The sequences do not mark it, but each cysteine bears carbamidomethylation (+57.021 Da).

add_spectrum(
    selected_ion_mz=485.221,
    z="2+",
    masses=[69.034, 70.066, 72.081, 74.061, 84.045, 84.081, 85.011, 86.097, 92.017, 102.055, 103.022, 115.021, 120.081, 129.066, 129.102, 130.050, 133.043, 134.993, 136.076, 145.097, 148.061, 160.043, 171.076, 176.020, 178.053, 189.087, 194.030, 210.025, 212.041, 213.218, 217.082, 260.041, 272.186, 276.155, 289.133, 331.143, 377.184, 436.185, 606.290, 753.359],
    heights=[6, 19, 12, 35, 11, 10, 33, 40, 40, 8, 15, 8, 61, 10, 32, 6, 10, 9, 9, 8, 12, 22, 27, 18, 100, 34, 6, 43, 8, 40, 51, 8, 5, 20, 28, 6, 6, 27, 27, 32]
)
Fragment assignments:
mz,ion
148.061,y1 +E
276.155,y2 +K
436.185,y3 +C
606.290,y5 +GL
753.359,y6 +F
377.184,y6^2
217.082,b2 +TD
130.050,y1-H2O
74.061,a1
189.087,a2
331.143,internal GLC
84.045,Imm-E-H2O
84.081,Imm-K-NH3
86.097,Imm-L/I
102.055,Imm-E
120.081,Imm-F
133.043,Imm-C(cam)
Potential peptides:
1. TDFGLCKE, probability 0.99
PTMs: only the fixed ones | Formula: C41H64N10O15S | Theoretical neutral mass: 968.4273 Da | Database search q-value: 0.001 | Precursor neutral mass: 968.427 Da

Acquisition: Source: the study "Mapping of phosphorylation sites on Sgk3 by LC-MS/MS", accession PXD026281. Organism of origin: Homo sapiens. The sample: strain: Sf9 insect cells (expression host); material: purified recombinant Sgk3 protein; extract: GluC digest. Protein digestion was performed with Glu-C. For these measurements the instrument was Q Exactive. Fragment peaks have been charge-reduced to 1+ wherever their charge could be determined.